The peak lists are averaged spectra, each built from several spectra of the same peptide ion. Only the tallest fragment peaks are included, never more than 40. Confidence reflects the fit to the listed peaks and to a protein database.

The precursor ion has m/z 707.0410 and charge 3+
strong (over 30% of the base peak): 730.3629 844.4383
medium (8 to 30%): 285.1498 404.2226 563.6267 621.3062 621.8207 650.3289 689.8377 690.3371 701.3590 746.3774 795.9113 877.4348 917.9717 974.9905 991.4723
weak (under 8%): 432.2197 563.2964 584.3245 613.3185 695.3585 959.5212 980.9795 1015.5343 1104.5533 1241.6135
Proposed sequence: GLNFPVIHHINFPETIDR
Probability: 0.99
Mods: none
Formula: C98H147N27O26
Backbone bonds with an ion: 11 of 17
Order not fixed by the main ion series: G1-L2, P13-R18
Fragment ions:
285.1498 b3
404.2226 a4
432.2197 b4
584.3245 int. PVIHH
613.3185 b11-NH3^2+
621.3062 y10^2+
650.3289 y16^3+
689.8377 y11^2+
690.3371 y11^2+ isotope
695.3585 b12^2+
701.3590 precursor-NH3^3+
730.3629 y6
746.3774 y12^2+
795.9113 y13^2+
844.4383 y14^2+
877.4348 y7
917.9717 y15^2+
974.9905 y16^2+
991.4723 y8
1015.5343 b9
1104.5533 y9
1241.6135 y10

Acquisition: The biological material was derived from Zea mays. Note that fragmentation was by CID.